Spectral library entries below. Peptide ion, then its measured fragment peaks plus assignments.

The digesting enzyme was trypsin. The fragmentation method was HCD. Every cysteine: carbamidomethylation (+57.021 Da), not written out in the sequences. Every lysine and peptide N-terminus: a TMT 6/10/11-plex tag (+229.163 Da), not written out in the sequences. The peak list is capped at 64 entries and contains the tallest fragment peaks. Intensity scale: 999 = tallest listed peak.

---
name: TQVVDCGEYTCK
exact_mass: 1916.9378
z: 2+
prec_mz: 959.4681
mz_array: [173.1483, 175.1177, 175.1550, 176.1584, 186.1519, 188.1584, 229.1650, 230.1688, 272.1339, 287.1898, 303.2212, 331.2158, 376.2734, 431.2785, 441.2637, 459.2736, 530.3461, 536.3026, 558.3408, 586.4193, 587.4237, 629.4128, 630.3395, 630.8409, 637.3494, 657.4091, 659.3786, 679.8731, 680.3754, 715.3938, 750.4027, 772.4341, 800.4110, 845.4407, 873.5305, 874.5333, 904.4677, 929.4496, 932.4632, 950.4572, 951.0255, 951.5144, 977.4324, 986.4733, 989.4856, 1045.5193, 1090.5317, 1118.5262, 1146.5031, 1259.6715, 1260.6732, 1261.5226, 1281.5887, 1332.6271, 1360.5974, 1459.6654, 1688.7568, 1760.8079, 1760.9551, 1761.9489, 1762.7993, 1762.9298, 1763.9559, 1764.9323]
intensity_array: [80, 120, 51, 85, 43, 87, 48, 999, 50, 51, 92, 234, 178, 79, 54, 459, 212, 211, 353, 47, 78, 54, 141, 171, 207, 186, 407, 46, 59, 54, 49, 392, 194, 79, 84, 131, 42, 53, 78, 64, 63, 43, 47, 137, 69, 299, 68, 177, 307, 99, 116, 209, 69, 108, 191, 81, 62, 142, 47, 153, 46, 110, 108, 53]
ion: [null, null, null, null, null, null, null, "intact tag", null, null, "a1", "b1", "y1", "a2", "b2-18", "b2", "a3", "y2", "b3", null, null, "a4", null, null, "y3", "b4", null, null, null, null, null, "b5", "y4", null, null, null, "a6", "y5", "b6", "precursor-18^2", null, null, null, "y6", "b7", null, "a8", "b8", "y7", null, null, "y8", "b9", null, "y9", "y10", null, null, null, null, null, null, null, null]
Estimated probability: 99%

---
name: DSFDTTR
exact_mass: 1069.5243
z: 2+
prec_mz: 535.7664
mz_array: [110.0705, 112.0862, 113.0701, 115.0858, 116.0698, 120.0799, 132.0687, 144.0757, 158.0913, 175.1066, 175.1177, 185.0907, 186.1517, 188.1584, 199.0701, 203.1015, 207.1116, 217.0806, 230.1690, 235.1063, 241.1284, 248.1797, 259.1387, 273.2108, 276.1650, 333.1861, 342.1757, 345.1952, 350.1327, 359.2010, 360.1857, 376.2739, 377.2120, 404.2319, 414.2170, 432.2267, 475.2114, 492.2381, 513.7534, 526.7614, 551.2990, 560.3565, 579.2936, 596.3197, 622.3352, 639.3051, 676.3096, 682.3101, 694.3194, 708.3268, 726.3362, 751.3360, 767.3719, 777.3553, 795.3663, 841.3618, 868.4219, 869.3664, 871.3827, 895.3758, 898.3847, 912.3989, 913.3972, 915.4088]
intensity_array: [34, 106, 37, 82, 126, 140, 27, 47, 236, 45, 648, 46, 24, 50, 37, 57, 50, 31, 185, 34, 40, 27, 158, 79, 88, 149, 27, 208, 53, 42, 49, 26, 623, 85, 26, 233, 48, 37, 62, 59, 137, 45, 233, 53, 86, 39, 27, 44, 999, 37, 474, 60, 54, 115, 131, 75, 30, 25, 25, 47, 51, 74, 281, 202]
ion: [null, "immonium R-17", null, null, null, "immonium F", null, null, "y1-17", "TT-28 internal", "y1", "TT-18 internal", null, null, "DT-18 internal", "TT internal", "SF-28 internal", "DT internal", "intact tag", "SF internal", null, null, "y2-17", null, "y2", null, null, "b1", "SFD internal", "y3-18", "y3-17", null, "y3", "a2", "b2-18", "b2", "y4-17", "y4", null, "precursor-18^2", "a3", null, "b3", null, null, "y5", "b4-18", null, "b4", "y6-18", "y6", null, "a5", "b5-18", "b5", null, null, null, null, null, null, null, null, null]
Estimated probability: 99%

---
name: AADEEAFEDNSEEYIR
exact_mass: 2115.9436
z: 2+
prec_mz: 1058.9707
mz_array: [116.0698, 117.7203, 120.0799, 136.0747, 158.0913, 173.1484, 175.1177, 176.1584, 188.1584, 227.0651, 230.1689, 249.1583, 259.0910, 271.1750, 273.2109, 288.2013, 301.2055, 344.2473, 372.2422, 376.2736, 415.2839, 434.2373, 451.2637, 487.2682, 548.3204, 580.3051, 588.3152, 616.3099, 717.3566, 745.3512, 788.3931, 796.3782, 816.3876, 893.3939, 910.4195, 935.4592, 963.4550, 1025.4456, 1050.4673, 1092.4966, 1154.4873, 1207.5237, 1208.5261, 1301.5557, 1302.5582, 1321.5648, 1322.5673, 1372.5912, 1373.5945, 1501.6335, 1502.6361, 1538.6404, 1613.6648, 1630.6731, 1631.6771, 1667.6818, 1746.7035, 1817.7389, 1888.7742, 1942.7900, 1945.7958, 1959.8104, 1960.8099, 1962.8204]
intensity_array: [63, 71, 223, 209, 87, 56, 694, 62, 111, 57, 999, 105, 95, 117, 319, 81, 441, 102, 203, 208, 68, 76, 272, 829, 69, 252, 109, 277, 207, 534, 84, 94, 577, 140, 741, 81, 254, 179, 152, 171, 80, 226, 243, 93, 131, 57, 68, 182, 237, 87, 150, 58, 92, 135, 372, 95, 114, 165, 86, 78, 66, 122, 299, 191]
ion: [null, null, "immonium F", "immonium Y", "y1-17", null, "y1", null, null, null, "intact tag", null, "EE internal", "y2-17", "a1", "y2", "b1", "a2", "b2", null, null, "y3-17", "y3", "b3", null, "y4", "a4", "b4", "a5", "b5", "a6", "y6", "b6", "y7-17", "y7", "a7", "b7", "y8", "precursor-17^2", "b8", "y9", "b9", "b9+i", "y10", "y10+i", "b10", "b10+i", "y11", "y11+i", "y12", "y12+i", null, null, "y13", null, null, null, null, null, null, null, null, null, null]
Estimated probability: 99%

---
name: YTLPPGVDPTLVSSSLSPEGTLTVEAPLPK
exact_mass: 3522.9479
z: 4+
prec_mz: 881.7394
mz_array: [110.0704, 120.0799, 141.1012, 171.1115, 173.1273, 181.0958, 183.1479, 199.1065, 201.1220, 211.1427, 213.0859, 227.1016, 230.1688, 240.0965, 258.1066, 279.0780, 284.1224, 294.1792, 296.1222, 312.1895, 314.1330, 352.7108, 367.1587, 369.1745, 376.2734, 385.1691, 429.7469, 436.1147, 466.2263, 472.3226, 473.3254, 494.2777, 509.3026, 516.3303, 563.3340, 564.1721, 579.3662, 581.2885, 585.3199, 586.4078, 589.3506, 606.3580, 607.3609, 626.8387, 646.3134, 680.3553, 682.4576, 683.3860, 683.4598, 704.4130, 711.2391, 726.4660, 754.4973, 797.5011, 858.4849, 883.5372, 929.5658, 944.5689, 957.5530, 982.6076, 1072.5789, 1083.6521, 1252.6698, 1270.6786]
intensity_array: [85, 62, 35, 59, 48, 147, 109, 73, 45, 53, 41, 58, 287, 41, 44, 50, 60, 55, 175, 39, 86, 38, 95, 50, 188, 48, 38, 124, 215, 77, 999, 128, 78, 153, 35, 114, 44, 77, 62, 59, 37, 43, 634, 43, 51, 35, 41, 63, 527, 87, 60, 220, 139, 86, 142, 107, 40, 53, 397, 51, 555, 62, 61, 46]
ion: [null, null, null, "PT-28 internal", "SL-28 internal", "PT-18 internal", "LP-28 internal", "PT internal", "SL internal", "LP internal", "DP internal", "PE internal", "intact tag", null, null, null, "PEG internal", "TLP-18 internal", "DPT-18 internal", "TLP internal", "DPT internal", null, null, "PGVD internal", "y1", "PEGT internal", null, null, "PPGVD internal", null, "y2", "b2", null, null, null, null, "a3", null, "PTLVSS internal", "y3", "b3-18", null, "b3", null, null, null, null, null, "y4", "b4", null, null, "y5", null, "b6", "y6", null, null, "b7", "y7", "b8", "y8", "b10-18", "b10"]
Estimated probability: 99%

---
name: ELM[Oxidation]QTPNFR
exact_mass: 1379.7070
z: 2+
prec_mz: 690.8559
mz_array: [110.0705, 112.0861, 115.0858, 116.0697, 120.0799, 136.0746, 158.0912, 167.0804, 169.1322, 173.1485, 175.1177, 176.1582, 186.1517, 188.1583, 190.0962, 199.1063, 212.1017, 228.0965, 230.1688, 305.1588, 314.1479, 315.2570, 322.1850, 331.2158, 359.1701, 359.2106, 376.2733, 419.2011, 434.2121, 444.2992, 472.2935, 499.2278, 514.2365, 516.2524, 531.2629, 533.2789, 575.3377, 603.3326, 620.3593, 664.3787, 681.8502, 703.3953, 729.3745, 731.3904, 747.3848, 760.3669, 764.4523, 804.4462, 814.4276, 830.4213, 832.4349, 848.4326, 891.4102, 909.4198, 1004.4910, 1022.4980, 1133.5364, 1161.5411, 1163.5560, 1204.5669, 1205.5649, 1207.5758, 1223.5792, 1225.5701]
intensity_array: [126, 109, 73, 88, 277, 77, 174, 51, 56, 57, 478, 72, 89, 115, 77, 60, 160, 75, 999, 109, 47, 60, 131, 330, 78, 568, 157, 68, 58, 134, 524, 82, 198, 111, 107, 113, 81, 456, 105, 57, 178, 70, 147, 277, 169, 106, 54, 63, 48, 78, 72, 65, 89, 53, 161, 65, 57, 57, 53, 63, 233, 182, 69, 74]
ion: [null, "immonium R-17", null, null, "immonium F", null, "y1-17", null, null, null, "y1", null, null, null, null, "TP internal", "PN internal", null, "intact tag", "y2-17", null, null, "y2", "a1", "PNF internal", "b1", null, "y3-17", null, "a2", "b2", null, null, "y4-17", null, "y4", null, null, null, null, "precursor-18^2", null, "b4-18", null, "b4", null, null, null, null, "b5-18", null, "b5", "y7-18", "y7", "y8-18", "y8", null, null, null, null, null, null, null, null]
Estimated probability: 99%